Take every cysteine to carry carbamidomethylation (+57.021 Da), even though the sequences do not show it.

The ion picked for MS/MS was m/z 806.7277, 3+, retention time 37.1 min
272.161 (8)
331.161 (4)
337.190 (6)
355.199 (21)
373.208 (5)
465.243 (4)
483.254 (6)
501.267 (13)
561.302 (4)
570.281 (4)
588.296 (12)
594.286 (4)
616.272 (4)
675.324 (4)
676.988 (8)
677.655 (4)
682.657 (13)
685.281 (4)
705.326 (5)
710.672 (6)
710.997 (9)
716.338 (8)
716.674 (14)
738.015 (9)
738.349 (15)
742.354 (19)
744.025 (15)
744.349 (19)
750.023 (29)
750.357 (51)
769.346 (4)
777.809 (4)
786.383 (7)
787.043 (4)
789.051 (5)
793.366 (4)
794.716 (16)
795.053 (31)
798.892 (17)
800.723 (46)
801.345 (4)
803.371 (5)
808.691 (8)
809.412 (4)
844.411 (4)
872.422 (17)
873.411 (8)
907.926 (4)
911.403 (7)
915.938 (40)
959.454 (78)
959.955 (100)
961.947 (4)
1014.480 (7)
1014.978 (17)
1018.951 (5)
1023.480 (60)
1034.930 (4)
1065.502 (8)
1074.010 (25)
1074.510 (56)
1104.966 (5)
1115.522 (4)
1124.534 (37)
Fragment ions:
b3	272.161
internal TTQ	331.161
b4-H2O	355.199
b4	373.208
b5-H2O	483.254
b5	501.267
b6-H2O	570.281
b6	588.296
b7	675.324
y18³⁺	716.338
y18³⁺ isotope	716.674
y12²⁺	742.354
y19³⁺	750.023
y19³⁺ isotope	750.357
y13²⁺	798.892
parent-H2O³⁺	800.723
y6	809.412
y14²⁺	872.422
y15²⁺	915.938
y16²⁺	959.454
y16²⁺ isotope	959.955
y17-H2O²⁺	1014.480
y17-NH3²⁺	1014.978
y17²⁺	1023.480
y18-NH3²⁺	1065.502
y18²⁺	1074.010
y18²⁺ isotope	1074.510
y19-H2O²⁺	1115.522
y19²⁺	1124.534
Proposed sequence: GITTQSSFLSDLETEKDQYQK (confidence 90%)
Modified residues: none
Calculated monoisotopic mass: 2417.1598 Da
Precursor error: +0.6 ppm
Share of listed intensity explained: 73%
Bond coverage: 9 of 20
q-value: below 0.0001
Precursor neutral mass: 2417.161 Da

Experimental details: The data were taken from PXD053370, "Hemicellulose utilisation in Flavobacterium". Organism: Flavobacterium sp. F52. Recorded for this sample: strain: DSM2064 (UW101); material: whole cells; medium: minimal A medium with glucose. Enzyme: trypsin. What were the spectra measured on? Orbitrap Fusion.